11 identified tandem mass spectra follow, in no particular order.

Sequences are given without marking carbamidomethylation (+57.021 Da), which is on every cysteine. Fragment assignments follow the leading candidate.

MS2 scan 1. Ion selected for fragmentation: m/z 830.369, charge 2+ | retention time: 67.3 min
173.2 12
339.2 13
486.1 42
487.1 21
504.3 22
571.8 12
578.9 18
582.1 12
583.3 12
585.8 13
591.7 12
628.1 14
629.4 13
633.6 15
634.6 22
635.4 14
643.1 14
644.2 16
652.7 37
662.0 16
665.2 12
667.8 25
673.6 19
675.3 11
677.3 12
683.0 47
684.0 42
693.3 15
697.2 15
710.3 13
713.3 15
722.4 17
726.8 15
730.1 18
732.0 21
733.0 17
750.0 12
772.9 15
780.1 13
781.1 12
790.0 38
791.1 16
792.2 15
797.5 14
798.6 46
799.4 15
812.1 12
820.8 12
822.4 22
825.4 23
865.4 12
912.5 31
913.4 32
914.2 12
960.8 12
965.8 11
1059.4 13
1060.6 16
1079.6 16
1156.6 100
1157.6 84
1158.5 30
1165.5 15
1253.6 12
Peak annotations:
y8 825.4
y9 912.5
y11 1156.6
y11^2 578.9
y12^2 652.7
b4 504.3
y6-18 693.3
b3-18 339.2
b4-18 486.1
y5 or b5-18 583.3
y10 or b10-18 1059.4
y11 M+1 1157.6
Sequences that fit:
1) ELNM(+15.99)PFSGGQDSFSK, very likely, 90%

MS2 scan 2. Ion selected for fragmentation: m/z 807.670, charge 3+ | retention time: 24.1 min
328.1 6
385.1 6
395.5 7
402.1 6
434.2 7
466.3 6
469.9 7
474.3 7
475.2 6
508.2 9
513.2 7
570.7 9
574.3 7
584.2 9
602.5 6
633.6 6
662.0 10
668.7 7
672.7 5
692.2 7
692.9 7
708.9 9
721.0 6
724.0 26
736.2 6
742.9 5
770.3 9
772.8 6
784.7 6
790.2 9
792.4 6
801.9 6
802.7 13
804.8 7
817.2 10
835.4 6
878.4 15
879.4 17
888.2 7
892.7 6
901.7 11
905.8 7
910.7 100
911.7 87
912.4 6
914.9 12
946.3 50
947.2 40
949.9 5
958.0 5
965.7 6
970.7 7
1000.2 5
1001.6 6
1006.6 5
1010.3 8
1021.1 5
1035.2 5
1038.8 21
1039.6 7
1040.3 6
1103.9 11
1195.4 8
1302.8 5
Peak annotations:
y5 474.3
y13^2 672.7
y17^2 910.7
y18^2 946.3
y19^2 1010.3
y20^2 1038.8
y17-18^2 901.7
b3-18 328.1
b4-18 385.1
b5-18 513.2
b6-18 584.2
Sequences that fit:
1) ESEGQAPCM(+15.99)AHACNSSTLGGQGR, very likely, 90%

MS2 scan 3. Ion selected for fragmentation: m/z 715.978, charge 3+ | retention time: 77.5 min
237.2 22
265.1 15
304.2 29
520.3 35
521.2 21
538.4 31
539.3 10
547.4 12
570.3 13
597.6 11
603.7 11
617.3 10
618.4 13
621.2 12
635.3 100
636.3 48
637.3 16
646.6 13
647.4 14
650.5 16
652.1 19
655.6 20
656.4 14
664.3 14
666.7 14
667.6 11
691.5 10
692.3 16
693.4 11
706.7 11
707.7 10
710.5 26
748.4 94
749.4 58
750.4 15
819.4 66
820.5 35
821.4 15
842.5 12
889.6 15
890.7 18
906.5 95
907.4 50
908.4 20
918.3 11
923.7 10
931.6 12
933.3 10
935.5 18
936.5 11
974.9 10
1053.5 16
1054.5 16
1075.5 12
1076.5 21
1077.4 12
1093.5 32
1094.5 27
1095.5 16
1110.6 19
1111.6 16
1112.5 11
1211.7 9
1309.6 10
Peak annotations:
y2 304.2
y4 520.3
y5 635.3
y6 748.4
y7 819.4
y8 906.5
y9 1053.5
y10 1110.6
y11 1211.7
b2 265.1
b9 935.5
b11 1093.5
b13^2 664.3
y5-18 617.3
b7-17 692.3
b11-18 1075.5
b11-18^2 538.4
b13-18 1309.6
a2 237.2
y5 M+1 636.3
y6 M+1 749.4
y7 M+1 820.5
y8 M+1 907.4
b9 M+1 936.5
b11 M+1 1094.5
y10 M+1 1111.6
Sequences that fit:
1) TYGNTDGPETGFSAIDTDER, near certain, 99%

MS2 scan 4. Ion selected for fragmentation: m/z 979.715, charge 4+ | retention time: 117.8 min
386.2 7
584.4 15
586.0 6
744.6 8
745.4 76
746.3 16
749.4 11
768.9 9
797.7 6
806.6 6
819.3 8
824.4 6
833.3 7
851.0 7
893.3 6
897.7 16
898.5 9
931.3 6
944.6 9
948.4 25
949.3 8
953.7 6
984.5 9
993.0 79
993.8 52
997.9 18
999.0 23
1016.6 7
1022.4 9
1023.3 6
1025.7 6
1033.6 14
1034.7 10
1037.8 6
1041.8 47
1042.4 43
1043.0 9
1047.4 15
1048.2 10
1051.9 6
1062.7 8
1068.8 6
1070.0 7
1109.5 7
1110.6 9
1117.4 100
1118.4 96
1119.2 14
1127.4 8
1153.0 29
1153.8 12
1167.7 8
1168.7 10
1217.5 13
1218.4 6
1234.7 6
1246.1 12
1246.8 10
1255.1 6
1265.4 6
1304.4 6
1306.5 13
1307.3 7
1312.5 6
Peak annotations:
y3 386.2
y10 1167.7
y10^2 584.4
y16^2 897.7
y20^2 1068.8
y21^2 1117.4
y21^3 745.4
y22^2 1153.0
y22^3 768.9
y23^2 1217.5
b9 893.3
b10 1022.4
b11 1109.5
b10 M+1 1023.3
Sequences that fit:
1) QDDSGSSSEESDSDGEAPAAVTSAQVIKPPLIFVDPNR, very likely, 90%

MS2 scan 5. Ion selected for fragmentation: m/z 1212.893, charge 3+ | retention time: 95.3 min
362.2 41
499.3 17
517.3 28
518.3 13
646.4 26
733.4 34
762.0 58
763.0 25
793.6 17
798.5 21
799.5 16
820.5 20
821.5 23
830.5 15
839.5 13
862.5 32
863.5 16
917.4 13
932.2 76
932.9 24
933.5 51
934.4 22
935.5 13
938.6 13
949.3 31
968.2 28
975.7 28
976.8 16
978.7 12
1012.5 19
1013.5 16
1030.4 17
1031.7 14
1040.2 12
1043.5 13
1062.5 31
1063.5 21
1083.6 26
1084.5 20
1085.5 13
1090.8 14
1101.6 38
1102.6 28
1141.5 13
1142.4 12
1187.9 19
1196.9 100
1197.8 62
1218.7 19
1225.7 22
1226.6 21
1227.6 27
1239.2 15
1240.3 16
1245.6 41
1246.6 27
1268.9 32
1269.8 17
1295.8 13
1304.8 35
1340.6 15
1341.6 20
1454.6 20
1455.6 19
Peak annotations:
y3 362.2
y6 646.4
y7 733.4
y8 862.5
y9 933.5
y10 1062.5
y11 1225.7
y12 1340.6
y13 1454.6
y17^2 932.2
y18^2 975.7
y19^2 1040.2
y20^2 1090.8
y22^2 1196.9
y23^2 1240.3
y24^2 1268.9
b5 517.3
b8 830.5
b9 917.4
b10 1030.4
b11 1101.6
b13 1245.6
b5-18 499.3
b10-18 1012.5
b12-17 1141.5
b13-18 1227.6
b5 M+1 518.3
y8 M+1 863.5
y9 M+1 934.4
y10 M+1 1063.5
b11 M+1 1102.6
y11 M+1 1226.6
b13 M+1 1246.6
y13 M+1 1455.6
Sequences that fit:
1) SAQETPESSLAGSPDTESPVLVNDYEAESGNISQK, near certain, 99%

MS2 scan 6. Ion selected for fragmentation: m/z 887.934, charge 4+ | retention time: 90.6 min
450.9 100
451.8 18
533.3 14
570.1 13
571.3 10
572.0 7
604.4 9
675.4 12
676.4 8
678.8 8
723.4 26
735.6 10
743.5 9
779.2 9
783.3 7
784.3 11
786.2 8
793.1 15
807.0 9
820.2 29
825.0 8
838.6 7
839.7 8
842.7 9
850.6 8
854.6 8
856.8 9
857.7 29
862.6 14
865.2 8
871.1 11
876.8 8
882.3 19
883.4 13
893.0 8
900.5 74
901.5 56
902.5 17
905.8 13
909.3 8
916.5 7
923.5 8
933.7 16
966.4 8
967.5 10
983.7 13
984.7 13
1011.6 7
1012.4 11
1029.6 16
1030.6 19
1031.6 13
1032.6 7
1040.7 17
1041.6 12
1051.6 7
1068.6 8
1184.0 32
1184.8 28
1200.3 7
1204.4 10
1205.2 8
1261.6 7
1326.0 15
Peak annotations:
y5 533.3
y6 604.4
y7 675.4
y10 1029.6
y11^2 572.0
y14^2 735.6
y16^2 856.8
y18^2 933.7
b12^2 678.8
b13^2 743.5
b14^2 793.1
b15^2 842.7
b16^2 871.1
b19^2 1040.7
b22^2 1204.4
b8^2 or y9^2 450.9
y9 or b8 900.5
b9-17 or y10-17 1012.4
Sequences that fit:
1) EKQQDATVEPETEVVGPELPDDLEPQAAPTSTK, very likely, 90%

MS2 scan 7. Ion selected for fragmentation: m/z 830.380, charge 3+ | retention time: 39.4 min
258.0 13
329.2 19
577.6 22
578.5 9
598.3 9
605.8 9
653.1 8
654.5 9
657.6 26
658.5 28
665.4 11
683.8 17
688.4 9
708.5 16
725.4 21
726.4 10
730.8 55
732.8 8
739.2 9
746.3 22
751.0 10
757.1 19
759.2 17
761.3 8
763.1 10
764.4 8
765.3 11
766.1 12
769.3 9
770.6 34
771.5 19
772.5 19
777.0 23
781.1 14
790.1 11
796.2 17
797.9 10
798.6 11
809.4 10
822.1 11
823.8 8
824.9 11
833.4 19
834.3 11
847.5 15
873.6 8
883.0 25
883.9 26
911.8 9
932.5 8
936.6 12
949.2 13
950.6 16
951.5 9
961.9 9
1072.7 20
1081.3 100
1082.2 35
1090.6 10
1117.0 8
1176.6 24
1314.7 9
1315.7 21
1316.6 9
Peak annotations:
y6 746.3
y7 833.4
y11 1314.7
y13^2 770.6
y15^2 883.0
y19^2 1081.3
y20^2 1117.0
b4 329.2
b8 725.4
b10 950.6
b10-18 932.5
b8 M+1 726.4
b10 M+1 951.5
Sequences that fit:
1) SVAAPGNQPQPQPQQQSPEDDDR, very likely, 90%

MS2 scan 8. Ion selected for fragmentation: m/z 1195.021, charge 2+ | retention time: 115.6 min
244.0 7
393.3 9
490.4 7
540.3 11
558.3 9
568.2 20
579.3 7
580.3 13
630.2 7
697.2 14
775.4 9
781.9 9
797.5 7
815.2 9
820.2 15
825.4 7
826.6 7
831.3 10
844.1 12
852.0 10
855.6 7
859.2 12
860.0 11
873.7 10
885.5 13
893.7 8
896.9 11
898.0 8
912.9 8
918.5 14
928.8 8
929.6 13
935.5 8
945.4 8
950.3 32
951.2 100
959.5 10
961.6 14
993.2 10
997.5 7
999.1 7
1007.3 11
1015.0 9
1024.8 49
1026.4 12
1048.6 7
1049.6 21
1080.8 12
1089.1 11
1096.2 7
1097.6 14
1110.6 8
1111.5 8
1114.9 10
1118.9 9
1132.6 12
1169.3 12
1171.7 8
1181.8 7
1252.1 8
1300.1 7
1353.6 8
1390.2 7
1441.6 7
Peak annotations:
y2 244.0
y5 579.3
y9 993.2
y13 1353.6
y19^2 1024.8
b5-18 568.2
b6-18 697.2
a5 558.3
Sequences that fit:
1) EPDPFEFSSGSESEGDIFTSPK, very likely, 90%

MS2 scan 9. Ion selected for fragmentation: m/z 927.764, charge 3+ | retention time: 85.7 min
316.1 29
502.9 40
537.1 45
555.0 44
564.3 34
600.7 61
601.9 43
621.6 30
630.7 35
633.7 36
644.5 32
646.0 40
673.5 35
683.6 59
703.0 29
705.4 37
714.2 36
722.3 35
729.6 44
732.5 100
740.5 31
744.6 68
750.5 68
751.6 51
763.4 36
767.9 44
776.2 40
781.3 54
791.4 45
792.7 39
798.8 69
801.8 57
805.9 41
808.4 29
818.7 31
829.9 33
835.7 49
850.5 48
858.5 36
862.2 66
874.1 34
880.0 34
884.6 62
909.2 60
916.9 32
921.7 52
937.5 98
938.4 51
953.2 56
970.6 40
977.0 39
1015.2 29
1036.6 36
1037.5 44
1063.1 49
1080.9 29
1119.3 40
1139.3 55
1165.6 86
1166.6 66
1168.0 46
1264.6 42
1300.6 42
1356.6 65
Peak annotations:
y7 763.4
y8 850.5
y9 937.5
y10 1036.6
y11 1165.6
y12 1264.6
y15^2 791.4
y17^2 884.6
b3 316.1
y9 M+1 938.4
y11 M+1 1166.6
Sequences that fit:
1) TDVIQGDDVADATSEVEVSSTSETTPK, very likely, 90%

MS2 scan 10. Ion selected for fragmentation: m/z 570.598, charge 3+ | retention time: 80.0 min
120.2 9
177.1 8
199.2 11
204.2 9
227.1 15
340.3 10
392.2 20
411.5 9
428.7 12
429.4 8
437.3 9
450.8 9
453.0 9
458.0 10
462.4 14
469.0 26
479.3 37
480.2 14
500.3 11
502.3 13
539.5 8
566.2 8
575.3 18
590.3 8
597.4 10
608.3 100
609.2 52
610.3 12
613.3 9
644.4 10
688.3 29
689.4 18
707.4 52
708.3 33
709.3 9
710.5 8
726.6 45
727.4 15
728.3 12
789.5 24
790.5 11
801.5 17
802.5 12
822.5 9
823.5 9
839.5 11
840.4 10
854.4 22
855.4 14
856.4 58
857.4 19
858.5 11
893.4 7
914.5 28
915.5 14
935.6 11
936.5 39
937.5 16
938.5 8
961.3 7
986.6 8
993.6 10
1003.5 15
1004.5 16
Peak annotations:
y3 392.2
y4 479.3
y5 608.3
y6 707.4
y7 854.4
b4 500.3
b5 613.3
b6 727.4
b7 856.4
b7^2 428.7
b8 1003.5
b8^2 502.3
b12^2 688.3
b8-17 986.6
immonium F 120.2
y4 M+1 480.2
y5 M+1 609.2
y7 M+1 855.4
b7 M+1 857.4
Sequences that fit:
1) LQEELNEFVESGCR, near certain, 99%

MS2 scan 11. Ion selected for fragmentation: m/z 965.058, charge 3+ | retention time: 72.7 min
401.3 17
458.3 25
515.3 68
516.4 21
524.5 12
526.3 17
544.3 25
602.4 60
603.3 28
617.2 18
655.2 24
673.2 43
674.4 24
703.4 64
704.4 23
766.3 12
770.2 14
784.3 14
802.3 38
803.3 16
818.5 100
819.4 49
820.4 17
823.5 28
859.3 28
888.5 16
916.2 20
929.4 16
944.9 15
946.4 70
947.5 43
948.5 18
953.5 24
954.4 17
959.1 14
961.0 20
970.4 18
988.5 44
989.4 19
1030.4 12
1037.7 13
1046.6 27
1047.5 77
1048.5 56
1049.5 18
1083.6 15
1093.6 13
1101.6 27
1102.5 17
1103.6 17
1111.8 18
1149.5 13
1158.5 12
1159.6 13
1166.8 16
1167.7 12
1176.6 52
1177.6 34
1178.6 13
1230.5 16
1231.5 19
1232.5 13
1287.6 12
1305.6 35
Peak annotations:
y3 401.3
y4 458.3
y5 515.3
y6 602.4
y7 703.4
y8 818.5
y9 946.4
y10 1047.5
y10^2 524.5
y11 1176.6
y12 1305.6
y18^2 953.5
y20^2 1046.6
b5 544.3
b6 673.2
b7 802.3
b9 988.5
b10 1101.6
b11 1230.5
y9-17 929.4
y11-18 1158.5
y11-17 1159.6
b5-18 526.3
b9-18 970.4
b8 or b16^2 859.3
y12-18 or y24-18^2 1287.6
prec-18^3 959.1
y5 M+1 516.4
y6 M+1 603.3
b6 M+1 674.4
y7 M+1 704.4
b7 M+1 803.3
y8 M+1 819.4
y9 M+1 947.5
b9 M+1 989.4
y10 M+1 1048.5
b10 M+1 1102.5
y11 M+1 1177.6
Sequences that fit:
1) EDGELEEGELEDDGAEETQDTSGGPER, near certain, 99%

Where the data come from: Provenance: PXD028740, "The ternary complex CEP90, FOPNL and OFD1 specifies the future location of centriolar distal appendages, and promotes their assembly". Sample from Homo sapiens. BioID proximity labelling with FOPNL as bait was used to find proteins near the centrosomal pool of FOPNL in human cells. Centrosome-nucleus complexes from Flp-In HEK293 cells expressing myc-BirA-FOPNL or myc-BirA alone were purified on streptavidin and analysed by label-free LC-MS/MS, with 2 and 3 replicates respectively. Conditions of this sample: strain: HEK293 Flp-In T-REx; material: centrosome-nucleus complexes; extract: streptavidin pull-down (BioID). Digested with trypsin. Instrument: Orbitrap Fusion, CID. Fragments were measured at unit resolution, so match them within 0.5 m/z.